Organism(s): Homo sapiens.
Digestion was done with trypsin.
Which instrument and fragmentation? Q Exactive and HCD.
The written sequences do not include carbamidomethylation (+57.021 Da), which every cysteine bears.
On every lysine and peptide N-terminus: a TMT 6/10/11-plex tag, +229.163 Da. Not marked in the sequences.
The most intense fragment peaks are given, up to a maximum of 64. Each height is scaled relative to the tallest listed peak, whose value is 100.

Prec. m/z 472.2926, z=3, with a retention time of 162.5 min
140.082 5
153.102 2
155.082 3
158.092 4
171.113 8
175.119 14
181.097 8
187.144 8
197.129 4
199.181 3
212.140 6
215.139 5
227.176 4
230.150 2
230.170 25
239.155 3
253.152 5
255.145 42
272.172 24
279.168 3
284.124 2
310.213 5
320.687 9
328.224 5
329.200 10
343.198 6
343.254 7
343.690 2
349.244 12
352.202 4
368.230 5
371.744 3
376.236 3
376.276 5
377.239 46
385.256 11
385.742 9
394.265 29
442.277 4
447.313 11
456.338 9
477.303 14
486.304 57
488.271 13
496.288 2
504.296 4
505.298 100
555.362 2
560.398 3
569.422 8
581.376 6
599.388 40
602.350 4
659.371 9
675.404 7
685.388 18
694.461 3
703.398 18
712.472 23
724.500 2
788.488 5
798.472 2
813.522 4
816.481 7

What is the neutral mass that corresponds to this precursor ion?
1413.856 Da, calculated as (m/z − 1.00728) × 3.

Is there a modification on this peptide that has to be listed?
No reportable modification.

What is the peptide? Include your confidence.
FQPTLLTLPR, confident

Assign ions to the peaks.
y1-NH3 at 158.092, y1 at 175.119, internal-TL-CO at 187.144, internal-TL-H2O at 197.129, internal-LL-CO at 199.181, internal-TL at 215.139, internal-LL at 227.176, tag ion at 230.170, y2-NH3 at 255.145, y2 at 272.172, internal-TLL-H2O at 310.213, internal-TLL at 328.224, a1 at 349.244, y3-NH3 at 368.230, b1 at 377.239, y3 at 385.256, a2 at 477.303, y4 at 486.304, b2-NH3 at 488.271, b2 at 505.298, y5-H2O at 581.376, y5 at 599.388, b3 at 602.350, a4 at 675.404, b4-H2O at 685.388, y6-H2O at 694.461, b4 at 703.398, y6 at 712.472, a5 at 788.488, b5-H2O at 798.472, y7 at 813.522, b5 at 816.481

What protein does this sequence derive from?
Plasma protease C1 inhibitor (SERPING1, P05155), residues 391 to 400.

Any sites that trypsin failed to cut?
Zero missed sites.